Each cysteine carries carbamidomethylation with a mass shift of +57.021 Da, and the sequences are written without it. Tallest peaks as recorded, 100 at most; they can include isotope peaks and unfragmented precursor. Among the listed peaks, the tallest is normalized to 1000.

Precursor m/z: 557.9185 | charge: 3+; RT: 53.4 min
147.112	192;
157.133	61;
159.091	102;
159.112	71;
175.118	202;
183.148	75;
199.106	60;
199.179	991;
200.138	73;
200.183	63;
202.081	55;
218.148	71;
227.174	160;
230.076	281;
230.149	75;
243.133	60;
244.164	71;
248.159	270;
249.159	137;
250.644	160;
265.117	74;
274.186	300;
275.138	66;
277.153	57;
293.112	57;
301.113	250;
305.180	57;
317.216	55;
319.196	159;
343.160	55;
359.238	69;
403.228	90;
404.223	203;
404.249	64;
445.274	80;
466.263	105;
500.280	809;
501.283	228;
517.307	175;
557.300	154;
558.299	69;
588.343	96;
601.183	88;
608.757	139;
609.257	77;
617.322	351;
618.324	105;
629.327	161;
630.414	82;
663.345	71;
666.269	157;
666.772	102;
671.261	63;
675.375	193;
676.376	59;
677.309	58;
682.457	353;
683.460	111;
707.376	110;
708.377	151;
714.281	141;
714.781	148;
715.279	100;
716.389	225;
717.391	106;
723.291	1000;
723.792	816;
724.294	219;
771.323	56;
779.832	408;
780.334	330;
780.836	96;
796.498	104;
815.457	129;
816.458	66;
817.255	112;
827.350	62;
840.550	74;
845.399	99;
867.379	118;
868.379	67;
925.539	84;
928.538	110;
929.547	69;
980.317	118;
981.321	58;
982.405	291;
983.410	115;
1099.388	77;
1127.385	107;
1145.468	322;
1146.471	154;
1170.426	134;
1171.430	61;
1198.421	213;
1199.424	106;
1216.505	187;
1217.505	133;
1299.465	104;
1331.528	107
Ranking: {"LINDAYDSEYFATK with a sodium ion in place of a proton (+21.982 Da); the site is not settled": 0.90}
Neutral mass: 1670.734 Da
Annotation:
y(1) 147.112
a(2) 199.179
a(2) isotope 200.183
b(2) 227.174
y(2)-H2O 230.149
y(2) 248.159
int. NDA 301.113
y(3) 319.196
int. IND 343.160
y(4) 466.263
y(10)++ 608.757
y(10)++ isotope 609.257
y(5) 629.327
y(11)++ 666.269
y(11)++ isotope 666.772
y(12)-H2O++ 714.281
y(12)-NH3++ 714.781
y(12)-NH3++ isotope 715.279
y(12)++ 723.291
y(12)++ isotope 723.792
y(12)++ 2nd isotope 724.294
y(13)-NH3++ 771.323
y(13)++ 779.832
y(13)++ isotope 780.334
y(13)++ 2nd isotope 780.836
b(7) 827.350
y(7) 845.399
y(8) 982.405
y(8) isotope 983.410
y(9) 1145.468
y(9) isotope 1146.471
y(10) 1216.505
y(10) isotope 1217.505
y(11) 1331.528

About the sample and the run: Protease used: trypsin. Measured on Orbitrap Fusion Lumos (HCD).